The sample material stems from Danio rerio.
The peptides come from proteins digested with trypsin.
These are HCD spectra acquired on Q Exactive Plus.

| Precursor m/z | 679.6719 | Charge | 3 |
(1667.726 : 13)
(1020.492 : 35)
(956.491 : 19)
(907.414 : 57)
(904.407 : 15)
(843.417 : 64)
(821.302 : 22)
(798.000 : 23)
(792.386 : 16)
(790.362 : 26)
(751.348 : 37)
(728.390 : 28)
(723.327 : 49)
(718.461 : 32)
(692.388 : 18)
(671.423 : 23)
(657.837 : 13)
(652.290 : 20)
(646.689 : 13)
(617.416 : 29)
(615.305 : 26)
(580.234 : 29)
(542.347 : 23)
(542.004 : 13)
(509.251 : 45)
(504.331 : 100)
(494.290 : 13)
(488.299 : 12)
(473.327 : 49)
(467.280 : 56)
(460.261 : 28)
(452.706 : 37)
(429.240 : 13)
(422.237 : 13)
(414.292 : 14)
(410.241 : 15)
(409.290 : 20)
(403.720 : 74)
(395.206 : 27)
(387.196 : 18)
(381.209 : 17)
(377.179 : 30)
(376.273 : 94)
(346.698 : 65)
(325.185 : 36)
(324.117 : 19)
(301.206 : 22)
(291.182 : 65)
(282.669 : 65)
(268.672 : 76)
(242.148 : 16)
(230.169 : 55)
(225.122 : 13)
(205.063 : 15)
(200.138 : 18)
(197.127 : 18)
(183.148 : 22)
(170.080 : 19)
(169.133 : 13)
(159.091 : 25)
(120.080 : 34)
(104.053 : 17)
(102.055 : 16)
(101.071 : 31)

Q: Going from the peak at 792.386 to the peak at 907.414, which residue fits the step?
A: Difference 115.028, in line with aspartate (D) (residue mass 115.027).

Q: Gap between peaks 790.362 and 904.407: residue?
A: Gap of 114.045 observed, consistent with residue mass 114.043 for asparagine (N).

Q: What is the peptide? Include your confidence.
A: (+229.16)-APS(+79.97)PQNLLDLVEM(+15.99)ER
Confidence: almost certain, 99%

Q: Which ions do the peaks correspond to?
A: 843.417 (y7-CH4SO) | 907.414 (y7) | 467.280 (b3-H3PO4) | 230.169 (whole tag) | 1020.492 (y8) | 101.071 (Q immonium) | 580.234 (y4) | 728.390 (y6-CH4SO) | 615.305 (y10-H2O 2+) | 790.362 (b5) | 301.206 (b1) | 956.491 (y8-CH4SO) | 692.388 (b5-H3PO4) | 387.196 (y3-CH4SO) | 104.053 (M immonium) | 102.055 (E immonium) | 792.386 (y6) | 904.407 (b6)

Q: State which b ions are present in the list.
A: b1, b5 and b6.

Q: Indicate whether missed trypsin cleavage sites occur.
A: No, none.

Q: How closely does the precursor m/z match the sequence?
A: The computed m/z is 679.6690; the error is therefore +4.2 ppm.